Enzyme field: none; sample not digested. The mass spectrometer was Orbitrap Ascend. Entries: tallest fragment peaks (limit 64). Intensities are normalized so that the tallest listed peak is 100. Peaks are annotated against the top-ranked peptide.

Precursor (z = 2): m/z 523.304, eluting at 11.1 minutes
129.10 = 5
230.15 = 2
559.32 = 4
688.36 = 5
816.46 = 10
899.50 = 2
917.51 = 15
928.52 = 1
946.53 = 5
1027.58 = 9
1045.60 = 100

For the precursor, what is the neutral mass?
Computed: 1044.593 Da. Method: (m/z − 1.00728) × 2.

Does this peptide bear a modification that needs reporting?
None.

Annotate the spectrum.
b2 at 230.15, y5 at 559.32, y6 at 688.36, y7 at 816.46, y8-H2O at 899.50, y8 at 917.51, b8 at 928.52, p at 1045.60

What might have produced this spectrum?
KTKEGVREV (confidence 90%); alternatively KTKEVADRV (confidence 5%)
Different peptides fit this precursor.

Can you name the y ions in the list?
y5, y6, y7 and y8.

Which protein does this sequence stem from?
Rho-related GTP-binding protein RhoB (RHOB, P62745), residues 162 to 170 (not unique: other genes encoding it, 1).